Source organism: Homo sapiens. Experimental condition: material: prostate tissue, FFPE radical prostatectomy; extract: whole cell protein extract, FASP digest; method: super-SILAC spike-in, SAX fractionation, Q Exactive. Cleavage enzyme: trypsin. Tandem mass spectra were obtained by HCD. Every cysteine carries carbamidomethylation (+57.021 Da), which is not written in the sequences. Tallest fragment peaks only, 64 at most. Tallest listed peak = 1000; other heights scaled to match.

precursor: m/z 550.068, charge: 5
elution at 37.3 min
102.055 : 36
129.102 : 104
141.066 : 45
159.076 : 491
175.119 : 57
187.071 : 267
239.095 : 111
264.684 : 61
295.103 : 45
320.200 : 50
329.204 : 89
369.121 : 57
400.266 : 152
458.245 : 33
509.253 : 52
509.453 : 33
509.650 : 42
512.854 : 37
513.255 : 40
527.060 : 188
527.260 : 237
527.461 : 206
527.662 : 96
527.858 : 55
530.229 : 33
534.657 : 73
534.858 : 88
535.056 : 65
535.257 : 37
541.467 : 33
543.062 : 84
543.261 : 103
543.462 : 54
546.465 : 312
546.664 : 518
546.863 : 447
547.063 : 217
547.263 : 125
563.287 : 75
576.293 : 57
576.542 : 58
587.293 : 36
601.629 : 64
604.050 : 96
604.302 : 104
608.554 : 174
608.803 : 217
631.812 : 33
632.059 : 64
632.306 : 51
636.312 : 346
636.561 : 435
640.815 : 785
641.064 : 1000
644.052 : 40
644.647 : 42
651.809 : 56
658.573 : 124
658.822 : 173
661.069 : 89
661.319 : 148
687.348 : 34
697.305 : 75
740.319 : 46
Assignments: 175.119 -> y1 +R, 400.266 -> y3 +PK, 264.684 -> y4(2+) +K, 329.204 -> y5(2+) +E, 458.245 -> y7(2+) +EE, 587.293 -> y9(2+) +EE, 651.809 -> y10(2+) +E, 563.287 -> y13(3+) +KEK, 601.629 -> y14(3+) +D, 644.647 -> y15(3+) +E, 687.348 -> y16(3+) +K, 512.854 -> y20(5+), 527.060 -> y21(5+) +A, 187.071 -> b2 +DA, 530.229 -> b9(2+), 697.305 -> b17(3+), 740.319 -> b18(3+) +E, 320.200 -> y5-H2O(2+), 159.076 -> a2, 546.465 -> prec-H2O(5+), 546.664 -> prec-NH3(5+), 102.055 -> Imm-E, 527.260 -> y21(5+) 13C, 527.461 -> y21(5+) 13C2, 527.662 -> y21(5+) 13C3, 546.863 -> prec-NH3(5+) 13C, 547.063 -> prec-NH3(5+) 13C2, 547.263 -> prec-NH3(5+) 13C3
Ranking:
1. DAEENKKEDKEKEEEEEEKPKR (0.99)
Modifications: none
Chemical formula: C112H184N32O48
From protein: Caldesmon (CALD1, Q05682)
Residues: 179-200
Observed mass: 2745.304 Da
Order taken from the database: E3-K6, K10-K12, P20-K21